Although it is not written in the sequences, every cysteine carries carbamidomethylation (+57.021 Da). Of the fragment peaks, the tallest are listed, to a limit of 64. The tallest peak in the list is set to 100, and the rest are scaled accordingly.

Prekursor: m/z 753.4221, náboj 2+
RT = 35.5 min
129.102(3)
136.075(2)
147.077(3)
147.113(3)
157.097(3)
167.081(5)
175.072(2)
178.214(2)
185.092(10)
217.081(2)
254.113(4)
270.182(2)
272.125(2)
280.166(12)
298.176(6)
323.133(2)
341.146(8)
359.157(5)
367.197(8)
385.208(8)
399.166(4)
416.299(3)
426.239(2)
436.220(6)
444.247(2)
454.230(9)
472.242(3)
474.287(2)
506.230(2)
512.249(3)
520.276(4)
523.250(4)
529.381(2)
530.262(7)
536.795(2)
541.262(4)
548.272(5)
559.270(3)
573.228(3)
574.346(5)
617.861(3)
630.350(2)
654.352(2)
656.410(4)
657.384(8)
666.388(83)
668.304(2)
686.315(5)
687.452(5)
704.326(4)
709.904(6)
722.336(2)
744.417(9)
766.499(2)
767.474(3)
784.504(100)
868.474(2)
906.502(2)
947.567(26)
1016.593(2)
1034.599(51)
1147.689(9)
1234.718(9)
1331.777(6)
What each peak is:
m/z 147.113: y1 +K
m/z 416.299: y3 +RL
m/z 529.381: y4 +L
m/z 687.452: y6 +SA
m/z 784.504: y7 +P
m/z 947.567: y8 +Y
m/z 474.287: y8(2+)
m/z 1034.599: y9 +S
m/z 1147.689: y10 +L
m/z 574.346: y10(2+)
m/z 1234.718: y11 +S
m/z 617.861: y11(2+)
m/z 1331.777: y12 +P
m/z 666.388: y12(2+)
m/z 709.904: y13(2+) +S
m/z 175.072: b2 +SS
m/z 272.125: b3 +P
m/z 359.157: b4 +S
m/z 472.242: b5 +L
m/z 559.270: b6 +S
m/z 722.336: b7 +Y
m/z 129.102: y1-H2O
m/z 766.499: y7-H2O
m/z 767.474: y7-NH3
m/z 1016.593: y9-H2O
m/z 657.384: y12-H2O(2+)
m/z 254.113: b3-H2O
m/z 341.146: b4-H2O
m/z 454.230: b5-H2O
m/z 541.262: b6-H2O
m/z 704.326: b7-H2O
m/z 147.077: a2
m/z 444.247: a5
m/z 744.417: parent-H2O(2+)
m/z 157.097: int SP-CO
m/z 167.081: int SP-H2O
m/z 185.092: int SP
m/z 280.166: int PSL-H2O
m/z 298.176: int PSL
m/z 385.208: int SPSL
m/z 548.272: int PSLSY
m/z 136.075: immonium Y
Call: SSPSLSYPSALRLK
Probability: 0.99
Alternative assignments: none close
Modified residues: none
Chemical formula: C67H112N18O21
Theoretical neutral mass: 1504.8249 Da
Explained intensity: 87%
Stretches of unproven order: S9-A10, R12-L13

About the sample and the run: Sample conditions: run type: standard; material: synthetic tryptic peptide pool. The peptide ions were fragmented by HCD; the mass spectrometer was Orbitrap Fusion ETD. The sample consists of synthetic peptides.